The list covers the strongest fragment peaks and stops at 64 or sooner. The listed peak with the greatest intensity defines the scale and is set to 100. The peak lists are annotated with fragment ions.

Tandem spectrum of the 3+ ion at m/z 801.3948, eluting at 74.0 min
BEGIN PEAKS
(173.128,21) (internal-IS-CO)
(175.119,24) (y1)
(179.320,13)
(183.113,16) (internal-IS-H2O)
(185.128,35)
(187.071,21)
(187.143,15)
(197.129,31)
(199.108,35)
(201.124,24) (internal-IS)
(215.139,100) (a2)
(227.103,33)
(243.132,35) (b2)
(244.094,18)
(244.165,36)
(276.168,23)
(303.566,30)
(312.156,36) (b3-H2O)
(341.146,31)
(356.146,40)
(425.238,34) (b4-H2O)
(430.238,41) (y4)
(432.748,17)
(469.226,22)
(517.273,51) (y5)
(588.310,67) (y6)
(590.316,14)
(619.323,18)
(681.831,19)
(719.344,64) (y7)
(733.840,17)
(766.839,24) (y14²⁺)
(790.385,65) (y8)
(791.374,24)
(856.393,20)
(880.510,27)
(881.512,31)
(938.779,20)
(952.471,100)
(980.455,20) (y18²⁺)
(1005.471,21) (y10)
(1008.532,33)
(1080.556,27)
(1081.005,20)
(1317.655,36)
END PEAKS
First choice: EISLLNSIHENFSQAMASPASR (90%)
PTMs: none
Theoretical neutral mass: 2401.1696 Da
Precursor error: -2.9 ppm
Intensity explained: 44%
Bond coverage: 10 of 21
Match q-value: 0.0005

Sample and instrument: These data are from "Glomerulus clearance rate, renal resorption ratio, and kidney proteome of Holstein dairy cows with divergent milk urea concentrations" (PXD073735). Source organism: Bos taurus. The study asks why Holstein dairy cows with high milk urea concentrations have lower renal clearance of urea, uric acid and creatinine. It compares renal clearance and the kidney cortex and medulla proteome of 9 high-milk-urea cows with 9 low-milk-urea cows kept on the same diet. Sample conditions: strain: German Holstein; material: kidney cortex and medulla; medium: total mixed ration, 15% crude protein. Enzyme: trypsin. The peptides were measured on Q Exactive HF.